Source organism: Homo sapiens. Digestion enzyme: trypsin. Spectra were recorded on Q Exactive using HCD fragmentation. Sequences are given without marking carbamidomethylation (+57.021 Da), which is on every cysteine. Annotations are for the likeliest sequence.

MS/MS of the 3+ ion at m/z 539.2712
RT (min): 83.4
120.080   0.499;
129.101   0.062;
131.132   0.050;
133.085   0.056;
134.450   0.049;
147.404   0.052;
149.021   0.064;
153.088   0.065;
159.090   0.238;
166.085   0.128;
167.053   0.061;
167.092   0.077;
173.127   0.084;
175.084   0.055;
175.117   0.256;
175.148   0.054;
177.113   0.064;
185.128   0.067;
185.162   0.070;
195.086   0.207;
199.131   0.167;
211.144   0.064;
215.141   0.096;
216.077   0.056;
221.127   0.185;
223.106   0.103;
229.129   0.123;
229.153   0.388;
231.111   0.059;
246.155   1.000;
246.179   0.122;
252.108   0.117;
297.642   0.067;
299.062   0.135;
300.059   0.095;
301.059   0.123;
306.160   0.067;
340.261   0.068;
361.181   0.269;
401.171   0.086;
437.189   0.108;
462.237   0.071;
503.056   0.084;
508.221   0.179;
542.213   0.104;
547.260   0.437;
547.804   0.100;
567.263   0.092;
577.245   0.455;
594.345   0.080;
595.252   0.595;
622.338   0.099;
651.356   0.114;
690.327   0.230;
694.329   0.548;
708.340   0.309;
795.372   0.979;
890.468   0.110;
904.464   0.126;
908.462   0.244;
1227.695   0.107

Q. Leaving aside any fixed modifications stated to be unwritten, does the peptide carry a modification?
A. No modification to report.

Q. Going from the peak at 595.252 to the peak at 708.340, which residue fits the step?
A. The difference is 113.088, which corresponds to leucine or isoleucine (L/I), residue mass 113.084.

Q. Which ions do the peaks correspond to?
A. immonium F = 120.08 | immonium W = 159.09 | a2 = 167.09 | y1 = 175.12 | b2 = 195.09 | y2-NH3 = 229.13 | y2 = 246.16 | b3 = 252.11 | y3 = 361.18 | b6 = 437.19 | b7 = 508.22 | y4 = 547.26 | a8 = 567.26 | b8-H2O = 577.25 | b8 = 595.25 | b9-H2O = 690.33 | y5 = 694.33 | b9 = 708.34 | y6 = 795.37 | b11-H2O = 904.46 | y7 = 908.46

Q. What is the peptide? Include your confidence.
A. GHGAGGASILTFWDAR
Est. probability: 99%

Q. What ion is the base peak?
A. m/z 246.155 is labelled y2, which refers to the last 2 residues (AR), charge 1+.

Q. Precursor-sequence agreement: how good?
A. +0.9 ppm, based on a calculated m/z of 539.2707.